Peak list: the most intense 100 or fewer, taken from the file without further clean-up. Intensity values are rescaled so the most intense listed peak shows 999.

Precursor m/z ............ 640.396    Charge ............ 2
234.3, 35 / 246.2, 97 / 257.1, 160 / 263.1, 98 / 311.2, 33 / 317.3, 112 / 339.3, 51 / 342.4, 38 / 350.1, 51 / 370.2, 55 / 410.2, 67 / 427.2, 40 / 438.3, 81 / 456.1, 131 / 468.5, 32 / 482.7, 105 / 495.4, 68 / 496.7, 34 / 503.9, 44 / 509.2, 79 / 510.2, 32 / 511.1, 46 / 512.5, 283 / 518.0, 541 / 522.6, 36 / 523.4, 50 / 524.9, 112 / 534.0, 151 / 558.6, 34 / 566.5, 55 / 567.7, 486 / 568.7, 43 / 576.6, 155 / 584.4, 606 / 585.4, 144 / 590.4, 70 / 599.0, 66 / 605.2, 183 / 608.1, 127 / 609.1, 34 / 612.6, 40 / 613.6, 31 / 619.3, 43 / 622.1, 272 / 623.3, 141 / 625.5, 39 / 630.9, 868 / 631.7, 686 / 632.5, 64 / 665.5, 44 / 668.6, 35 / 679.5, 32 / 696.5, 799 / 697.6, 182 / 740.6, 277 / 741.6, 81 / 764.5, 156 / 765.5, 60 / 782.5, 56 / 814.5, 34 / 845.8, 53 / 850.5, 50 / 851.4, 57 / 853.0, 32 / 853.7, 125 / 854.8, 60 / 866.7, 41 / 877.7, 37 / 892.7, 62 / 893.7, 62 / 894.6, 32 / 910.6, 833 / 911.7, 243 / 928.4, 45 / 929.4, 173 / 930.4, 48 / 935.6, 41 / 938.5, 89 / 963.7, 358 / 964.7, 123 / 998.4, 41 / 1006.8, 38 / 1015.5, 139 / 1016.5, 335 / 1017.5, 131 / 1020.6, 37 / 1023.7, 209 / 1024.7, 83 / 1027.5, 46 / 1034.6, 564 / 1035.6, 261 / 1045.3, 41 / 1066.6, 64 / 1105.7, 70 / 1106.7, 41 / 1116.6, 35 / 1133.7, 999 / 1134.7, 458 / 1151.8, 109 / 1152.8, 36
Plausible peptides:
1. AGQIGLRPGIAVK (confidence 0.99)
Formula: C57H102N18O15
Theoretical neutral mass: 1278.7772 Da
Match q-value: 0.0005
Peaks accounted for: [(246.2, "y2"), (257.1, "b3"), (317.3, "y3"), (370.2, "b4"), (410.2, "b5-NH3"), (427.2, "b5"), (456.1, "y9 2+"), (512.5, "y10 2+"), (518.0, "b11 2+"), (523.4, "b6-NH3"), (566.5, "y6-H2O"), (576.6, "y11 2+"), (584.4, "y6"), (585.4, "y6 isotope"), (605.2, "y12 2+"), (679.5, "b7-NH3"), (696.5, "b7"), (697.6, "b7 isotope"), (740.6, "y7"), (741.6, "y7 isotope"), (850.5, "b9"), (853.7, "y8"), (854.8, "y8 isotope"), (893.7, "y9-NH3"), (894.6, "y9-NH3 isotope"), (910.6, "y9"), (911.7, "y9 isotope"), (935.6, "a10"), (963.7, "b10"), (964.7, "b10 isotope"), (1023.7, "y10"), (1024.7, "y10 isotope"), (1034.6, "b11"), (1035.6, "b11 isotope"), (1105.7, "a12"), (1133.7, "b12"), (1134.7, "b12 isotope"), (1151.8, "y11"), (1152.8, "y11 isotope")]

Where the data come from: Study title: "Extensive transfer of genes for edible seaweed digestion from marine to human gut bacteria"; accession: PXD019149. Sample species: Bacteroides thetaiotaomicron. Bacteroides thetaiotaomicron strain 3731 was grown on seaweed-derived carrageenan or galactose as the sole carbon source, in triplicate. Soluble, secreted and membrane proteomes were enriched and analysed by LC-MS/MS to find proteins used in seaweed polysaccharide degradation. Conditions of this sample: strain: 3731. Enzyme: trypsin. Acquisition details: instrument LTQ Orbitrap Classic, fragmentation CID. Fragment tolerance: 0.5 m/z.